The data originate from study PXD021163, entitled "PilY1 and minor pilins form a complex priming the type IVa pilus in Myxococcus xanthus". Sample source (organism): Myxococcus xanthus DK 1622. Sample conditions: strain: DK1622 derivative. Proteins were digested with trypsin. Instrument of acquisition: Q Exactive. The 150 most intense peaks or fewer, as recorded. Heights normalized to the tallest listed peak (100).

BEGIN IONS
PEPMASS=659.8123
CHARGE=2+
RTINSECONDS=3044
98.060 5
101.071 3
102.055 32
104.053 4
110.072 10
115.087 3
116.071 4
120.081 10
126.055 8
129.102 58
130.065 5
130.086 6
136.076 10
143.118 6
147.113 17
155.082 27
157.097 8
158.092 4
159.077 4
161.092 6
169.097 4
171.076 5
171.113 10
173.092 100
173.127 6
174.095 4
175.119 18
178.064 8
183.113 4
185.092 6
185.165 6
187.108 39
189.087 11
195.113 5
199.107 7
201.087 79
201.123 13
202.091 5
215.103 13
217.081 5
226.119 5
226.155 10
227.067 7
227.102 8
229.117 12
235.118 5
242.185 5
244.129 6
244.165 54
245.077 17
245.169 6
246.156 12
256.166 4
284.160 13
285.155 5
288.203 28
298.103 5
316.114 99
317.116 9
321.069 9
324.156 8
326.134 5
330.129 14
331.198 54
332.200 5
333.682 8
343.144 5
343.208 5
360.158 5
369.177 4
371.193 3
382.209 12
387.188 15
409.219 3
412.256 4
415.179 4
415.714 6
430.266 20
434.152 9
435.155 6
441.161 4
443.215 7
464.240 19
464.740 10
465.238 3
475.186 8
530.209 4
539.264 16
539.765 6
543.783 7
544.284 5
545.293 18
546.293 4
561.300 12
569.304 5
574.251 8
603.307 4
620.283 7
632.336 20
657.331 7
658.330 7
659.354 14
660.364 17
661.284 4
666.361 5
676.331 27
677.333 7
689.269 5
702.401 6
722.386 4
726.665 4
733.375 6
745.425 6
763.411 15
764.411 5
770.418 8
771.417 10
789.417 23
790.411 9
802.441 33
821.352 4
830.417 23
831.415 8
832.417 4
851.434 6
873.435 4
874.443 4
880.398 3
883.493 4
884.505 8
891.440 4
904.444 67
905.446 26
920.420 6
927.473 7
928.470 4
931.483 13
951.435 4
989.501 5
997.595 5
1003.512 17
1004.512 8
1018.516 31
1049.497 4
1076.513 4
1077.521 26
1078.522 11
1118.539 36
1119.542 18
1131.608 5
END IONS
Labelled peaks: 173.092: a(2), 316.114: b(3), 201.087: b(2), 904.444: y(8), 129.102: y(1)-H2O, 244.165: y(2), 331.198: y(3), 187.108: internal VS, 1118.539: y(10), 102.055: imm. E, 676.331: y(6), 905.446: y(8) 13C, 789.417: y(7), 430.266: y(4), 1119.542: y(10) 13C, 545.293: y(5), 245.077: internal ED, 1003.512: y(9), 147.113: y(1), 387.188: a(4), 330.129: internal DVD, 201.123: internal DL-CO, 284.160: internal VSP, 215.103: internal DV, 229.117: internal DL, 226.155: y(2)-H2O, 317.116: b(3) 13C, 1004.512: y(9) 13C, 475.186: internal DLMD, 157.097: internal SP-CO, 443.215: internal DVDL, 677.333: y(6) 13C, 227.067: internal ED-H2O, 245.169: y(2) 13C, 185.092: internal SP, 130.086: y(1)-NH3, 217.081: internal ED-CO, 332.200: y(3) 13C, 360.158: internal DLM, 202.091: b(2) 13C, 298.103: b(3)-H2O, 104.053: imm. M, 415.179: b(4), 530.209: b(5), 546.293: y(5) 13C, 174.095: a(2) 13C, 169.097: internal VS-H2O, 412.256: y(4)-H2O
Leading candidate: AEDVDLMDVSPK - 99%
Modified residues: none
Chemical formula: C55H91N13O22S
Theoretical neutral mass: 1317.6122 Da
Intensity explained: 55%
Bonds covered: 10 of 11
Protein match: DNA-directed RNA polymerase subunit beta (rpoB, Q1D7U3)
Organism: Myxococcus xanthus
Precursor neutral mass: 1317.610 Da
Order not fixed by the main ion series: A1-E2
Likely co-fragmented peptide: TSLSEGLASADLR [z=2] - 175.119: y(1), 189.087: b(2), 288.203: y(2), 561.300: y(5), 632.336: y(6), 745.425: y(7), 802.441: y(8), 931.483: y(9), 1018.516: y(10)